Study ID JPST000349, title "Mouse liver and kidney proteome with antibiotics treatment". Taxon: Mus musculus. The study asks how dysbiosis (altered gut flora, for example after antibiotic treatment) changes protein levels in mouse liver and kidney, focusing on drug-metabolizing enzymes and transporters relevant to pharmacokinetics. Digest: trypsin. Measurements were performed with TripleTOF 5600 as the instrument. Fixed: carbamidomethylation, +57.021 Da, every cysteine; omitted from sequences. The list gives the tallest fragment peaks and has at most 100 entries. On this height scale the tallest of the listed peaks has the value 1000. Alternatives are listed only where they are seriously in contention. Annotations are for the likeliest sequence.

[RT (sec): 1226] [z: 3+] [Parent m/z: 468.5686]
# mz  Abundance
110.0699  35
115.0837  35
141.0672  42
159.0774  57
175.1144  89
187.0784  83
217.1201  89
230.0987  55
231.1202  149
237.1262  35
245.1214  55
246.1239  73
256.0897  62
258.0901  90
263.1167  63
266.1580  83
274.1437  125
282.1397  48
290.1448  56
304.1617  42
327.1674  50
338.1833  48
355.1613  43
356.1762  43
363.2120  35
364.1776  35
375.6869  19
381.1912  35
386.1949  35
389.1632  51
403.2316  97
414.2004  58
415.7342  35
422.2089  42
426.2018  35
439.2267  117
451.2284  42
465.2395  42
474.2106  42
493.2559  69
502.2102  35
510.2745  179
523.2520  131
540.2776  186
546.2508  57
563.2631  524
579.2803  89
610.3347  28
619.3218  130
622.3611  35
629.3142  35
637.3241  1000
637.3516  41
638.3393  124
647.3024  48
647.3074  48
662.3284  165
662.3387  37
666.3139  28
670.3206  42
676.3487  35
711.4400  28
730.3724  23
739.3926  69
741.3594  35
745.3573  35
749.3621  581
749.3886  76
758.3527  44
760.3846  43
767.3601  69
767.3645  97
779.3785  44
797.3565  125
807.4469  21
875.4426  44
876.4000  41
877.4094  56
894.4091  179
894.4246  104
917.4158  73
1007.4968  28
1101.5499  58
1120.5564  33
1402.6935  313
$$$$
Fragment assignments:
338.1833: y2
439.2267: y3
540.2776: y4
637.3241: y5
797.3565: y6
894.4091: y7
266.1580: b2
363.2120: b3
510.2745: b4
767.3645: b6
422.2089: y3-NH3
523.2520: y4-NH3
619.3218: y5-H2O
876.4000: y7-H2O
493.2559: b4-NH3
749.3621: b6-H2O
258.0901: internal-PC
502.2102: internal-PFPC
110.0699: immonium H
Possible identities:
1) KHPFPCPTTYR 99%
Modifications: only the fixed ones; Molecular formula: C64H94N18O16S; Error: +1.7 ppm; Backbone bonds with an ion: 8 of 10; Measured neutral mass: 1402.684 Da